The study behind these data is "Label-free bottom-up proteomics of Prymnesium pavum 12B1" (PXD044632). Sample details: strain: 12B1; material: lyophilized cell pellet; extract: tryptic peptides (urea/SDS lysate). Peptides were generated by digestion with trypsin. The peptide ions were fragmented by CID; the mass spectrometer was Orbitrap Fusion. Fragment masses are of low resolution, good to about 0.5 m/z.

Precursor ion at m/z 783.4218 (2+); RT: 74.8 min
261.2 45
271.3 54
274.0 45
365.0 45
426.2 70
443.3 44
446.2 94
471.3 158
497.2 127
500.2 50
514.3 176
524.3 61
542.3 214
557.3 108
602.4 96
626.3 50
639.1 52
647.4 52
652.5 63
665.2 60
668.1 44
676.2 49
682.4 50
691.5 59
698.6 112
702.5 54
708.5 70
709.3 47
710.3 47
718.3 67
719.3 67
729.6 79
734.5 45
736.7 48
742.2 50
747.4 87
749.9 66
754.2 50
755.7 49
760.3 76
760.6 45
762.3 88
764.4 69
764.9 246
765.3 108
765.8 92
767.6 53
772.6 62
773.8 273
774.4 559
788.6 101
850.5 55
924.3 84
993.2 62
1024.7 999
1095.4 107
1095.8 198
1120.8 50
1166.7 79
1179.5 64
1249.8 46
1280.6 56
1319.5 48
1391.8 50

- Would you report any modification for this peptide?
  No.

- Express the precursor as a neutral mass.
  Neutral mass: 1564.829 Da; formula: (m/z − 1.00728) × 2.

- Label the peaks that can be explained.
  698.6 [y6], 1024.7 [y10], 1095.8 [y11], 1166.7 [y12], 471.3 [b5], 542.3 [b6], 1391.8 [b15], 767.6 [y7-H2O], 524.3 [b6-H2O], 850.5 [b10-H2O], 443.3 [a5], 514.3 [a6], 682.4 [a8], 774.4 [prec-H2O^2]

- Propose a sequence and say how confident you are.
  WAAAAAPAASPVVEVR (confidence 99%)

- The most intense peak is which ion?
  The peak at m/z 1024.7 is y10: the last 10 residues (PAASPVVEVR), charge 1+.

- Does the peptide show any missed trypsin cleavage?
  No missed cleavages.

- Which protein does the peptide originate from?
  Microbial-type PARG catalytic domain-containing protein (AB1Y20_011273, A0AB34IM40), residues 70 to 85.

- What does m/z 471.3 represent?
  The peak at m/z 471.3 belongs to b5, i.e. the first 5 residues (WAAAA), charge 1+.